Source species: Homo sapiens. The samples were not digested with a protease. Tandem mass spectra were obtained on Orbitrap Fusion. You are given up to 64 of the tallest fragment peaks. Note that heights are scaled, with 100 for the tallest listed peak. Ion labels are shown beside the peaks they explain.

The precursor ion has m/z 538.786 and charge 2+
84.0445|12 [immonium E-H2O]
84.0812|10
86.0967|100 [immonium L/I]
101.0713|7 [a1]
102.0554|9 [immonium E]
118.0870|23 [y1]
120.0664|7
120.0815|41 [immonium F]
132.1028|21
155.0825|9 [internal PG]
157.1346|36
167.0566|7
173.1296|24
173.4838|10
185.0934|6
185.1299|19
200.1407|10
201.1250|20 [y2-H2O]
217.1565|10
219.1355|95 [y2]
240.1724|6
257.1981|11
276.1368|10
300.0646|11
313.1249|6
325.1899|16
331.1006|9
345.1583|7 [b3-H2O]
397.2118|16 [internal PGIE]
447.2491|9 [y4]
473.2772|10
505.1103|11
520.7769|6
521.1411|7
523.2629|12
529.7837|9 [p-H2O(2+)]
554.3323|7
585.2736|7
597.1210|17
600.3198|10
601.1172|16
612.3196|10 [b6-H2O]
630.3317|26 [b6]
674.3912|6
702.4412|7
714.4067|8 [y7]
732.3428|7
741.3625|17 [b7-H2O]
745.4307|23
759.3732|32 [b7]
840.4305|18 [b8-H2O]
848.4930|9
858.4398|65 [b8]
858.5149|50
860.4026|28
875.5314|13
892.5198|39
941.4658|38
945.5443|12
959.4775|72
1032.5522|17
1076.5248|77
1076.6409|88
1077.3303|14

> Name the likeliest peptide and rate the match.
QSFPGIEVTV - 99%

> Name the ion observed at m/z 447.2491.
Identity of m/z 447.2491: y4 - the last 4 residues (EVTV), charge 1+.